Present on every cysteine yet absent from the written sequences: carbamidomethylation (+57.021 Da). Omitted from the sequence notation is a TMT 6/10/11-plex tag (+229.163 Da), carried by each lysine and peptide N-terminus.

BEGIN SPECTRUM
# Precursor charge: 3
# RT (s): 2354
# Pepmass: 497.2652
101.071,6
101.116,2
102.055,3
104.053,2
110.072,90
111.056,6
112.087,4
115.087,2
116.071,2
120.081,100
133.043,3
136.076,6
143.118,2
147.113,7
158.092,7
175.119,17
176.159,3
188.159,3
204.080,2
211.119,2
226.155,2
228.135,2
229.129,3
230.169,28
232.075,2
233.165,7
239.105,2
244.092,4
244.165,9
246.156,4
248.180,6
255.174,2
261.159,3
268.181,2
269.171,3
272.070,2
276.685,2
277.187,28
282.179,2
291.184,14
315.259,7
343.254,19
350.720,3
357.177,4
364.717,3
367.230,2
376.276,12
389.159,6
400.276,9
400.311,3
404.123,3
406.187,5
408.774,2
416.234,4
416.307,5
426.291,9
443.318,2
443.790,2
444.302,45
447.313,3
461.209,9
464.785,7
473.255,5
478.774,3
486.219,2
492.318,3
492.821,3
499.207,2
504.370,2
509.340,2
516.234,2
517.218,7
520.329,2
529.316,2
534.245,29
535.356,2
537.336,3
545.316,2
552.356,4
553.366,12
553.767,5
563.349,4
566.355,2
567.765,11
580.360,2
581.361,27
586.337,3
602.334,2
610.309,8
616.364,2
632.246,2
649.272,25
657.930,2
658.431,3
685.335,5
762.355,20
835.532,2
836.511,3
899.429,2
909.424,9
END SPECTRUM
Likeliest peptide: LTHFLDQCAR
Reliability: 99%
PTMs: only the fixed ones; Monoisotopic mass: 1488.7710 Da; Mass error: +1.8 ppm; Matched intensity: 69%; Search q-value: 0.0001; Organism: Homo sapiens; Order taken from the database: none
Fragment annotation: y1 175.119, y2 246.156, y3 406.187, y4 534.245, y5 649.272, y6 762.355, y7 909.424, b1 343.254, b2 444.302, b3 581.361, b3 2+ 291.184, b4 2+ 364.717, b6 2+ 478.774, y1-NH3 158.092, y2-NH3 229.129, y3-NH3 389.159, y4-H2O 516.234, y4-NH3 517.218, y5-NH3 632.246, b2-H2O 426.291, b3-H2O 563.349, b3-H2O 2+ 282.179, a1 315.259, a2 416.307, a3 553.366, internal CA-CO 204.080, internal CA 232.075, internal FL-CO 233.165, internal DQ 244.092, internal FL 261.159, internal LDQ 357.177, internal DQC 404.123, Q immonium 101.071, H immonium 110.072, R-NH3 immonium 112.087, F immonium 120.081, C(cam) immonium 133.043, intact tag 230.169

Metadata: The material is from Homo sapiens. Recorded for this sample: strain: A549; material: cells; time: 3 days after transfection; medium: DMEM with 10% fetal calf serum; mixed conditions: siControl and siKMT9alpha knock-down, 4 replicates each. Proteins were proteolysed with trypsin. Tandem mass spectra were obtained on Q Exactive by means of HCD fragmentation.